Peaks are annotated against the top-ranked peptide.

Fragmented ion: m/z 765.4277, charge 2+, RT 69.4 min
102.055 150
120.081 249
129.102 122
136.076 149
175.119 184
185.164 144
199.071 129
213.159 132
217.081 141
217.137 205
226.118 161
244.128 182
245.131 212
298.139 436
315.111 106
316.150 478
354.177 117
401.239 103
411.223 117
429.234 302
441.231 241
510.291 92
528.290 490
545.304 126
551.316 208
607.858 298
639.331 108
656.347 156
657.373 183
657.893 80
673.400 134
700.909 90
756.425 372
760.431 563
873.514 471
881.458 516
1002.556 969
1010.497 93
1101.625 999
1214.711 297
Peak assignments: y(1) +R = 175.119, y(4) +EQI = 545.304, y(5) +K = 673.400, y(6) +S = 760.431, y(7) +I = 873.514, y(8) +E = 1002.556, y(9) +V = 1101.625, y(9)++ = 551.316, y(10) +I = 1214.711, y(10)++ = 607.858, y(12)++ +SV = 700.909, b(2) +ES = 217.081, b(3) +V = 316.150, b(4) +I = 429.234, b(2)-H2O = 199.071, b(3)-H2O = 298.139, b(4)-H2O = 411.223, b(5)-H2O = 510.291, b(6)-H2O = 639.331, a(1) = 102.055, a(4) = 401.239, parent-H2O++ = 756.425, int(VI-CO) = 185.164, int(VI) = 213.159
Best match: ESVIVEISKEQIR
Chance of being right: 99%
Close rivals: -
PTMs: none
Error: -3.4 ppm
Explained intensity: 68%
Bond coverage: 10 of 12
Measured neutral mass: 1528.841 Da
Cleavage: one end was not made by the enzyme

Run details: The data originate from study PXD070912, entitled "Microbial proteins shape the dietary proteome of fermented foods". Sample details: material: tempeh; extract: SDS lysate, S-Trap tryptic peptides. Protease used: trypsin. The fragmentation method was HCD, and the measurements were made on Orbitrap Exploris 480.